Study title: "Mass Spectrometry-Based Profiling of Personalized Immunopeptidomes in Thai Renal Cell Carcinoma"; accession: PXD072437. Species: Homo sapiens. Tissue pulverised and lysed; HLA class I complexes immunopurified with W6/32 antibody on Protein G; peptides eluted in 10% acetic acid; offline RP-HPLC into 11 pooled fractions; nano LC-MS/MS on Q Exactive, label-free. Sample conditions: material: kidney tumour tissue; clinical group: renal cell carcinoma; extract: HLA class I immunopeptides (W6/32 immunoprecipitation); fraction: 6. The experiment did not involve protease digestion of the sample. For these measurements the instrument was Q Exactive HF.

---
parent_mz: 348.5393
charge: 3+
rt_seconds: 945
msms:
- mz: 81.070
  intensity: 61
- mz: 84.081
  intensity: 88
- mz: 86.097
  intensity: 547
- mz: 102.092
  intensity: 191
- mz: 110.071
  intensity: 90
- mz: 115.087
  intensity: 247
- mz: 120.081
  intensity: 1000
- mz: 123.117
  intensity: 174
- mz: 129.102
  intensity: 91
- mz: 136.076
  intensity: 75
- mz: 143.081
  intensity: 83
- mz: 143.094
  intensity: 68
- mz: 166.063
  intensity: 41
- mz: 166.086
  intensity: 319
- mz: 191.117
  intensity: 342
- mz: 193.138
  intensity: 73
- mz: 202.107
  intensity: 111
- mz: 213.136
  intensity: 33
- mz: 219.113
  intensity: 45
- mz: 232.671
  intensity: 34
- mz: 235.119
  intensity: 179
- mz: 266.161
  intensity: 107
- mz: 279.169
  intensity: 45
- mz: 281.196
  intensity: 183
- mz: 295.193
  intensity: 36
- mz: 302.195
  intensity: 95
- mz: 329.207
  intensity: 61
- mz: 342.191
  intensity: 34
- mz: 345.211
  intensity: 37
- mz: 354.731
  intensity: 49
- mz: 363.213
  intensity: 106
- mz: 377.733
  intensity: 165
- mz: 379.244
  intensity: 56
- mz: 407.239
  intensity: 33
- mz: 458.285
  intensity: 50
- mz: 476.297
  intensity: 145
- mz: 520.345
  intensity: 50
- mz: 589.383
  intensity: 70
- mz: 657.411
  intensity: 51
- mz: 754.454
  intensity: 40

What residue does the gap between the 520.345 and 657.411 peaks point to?
That is a gap of 137.066, so it matches histidine (H) (residue mass 137.059).

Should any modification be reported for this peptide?
Negative.

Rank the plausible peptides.
AAFPHKIIF
Estimated confidence: confident

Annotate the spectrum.
  166.086 y1
  279.169 y2
  520.345 y4
  657.411 y5
  329.207 y5++
  754.454 y6
  377.733 y6++
  143.081 b2
  115.087 a2
  191.117 int. AF-CO
  219.113 int. AF
  235.119 int. PH
  266.161 int. HK
  363.213 int. PHK
  379.244 int. HKI
  476.297 int. PHKI
  589.383 int. PHKII
  84.081 imm K-NH3
  86.097 imm L/I
  110.071 imm H
  120.081 imm F

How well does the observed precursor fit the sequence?
From the calculated m/z, 348.5394, an error of -0.3 ppm follows.

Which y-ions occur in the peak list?
y1, y2, y4, y5 and y6.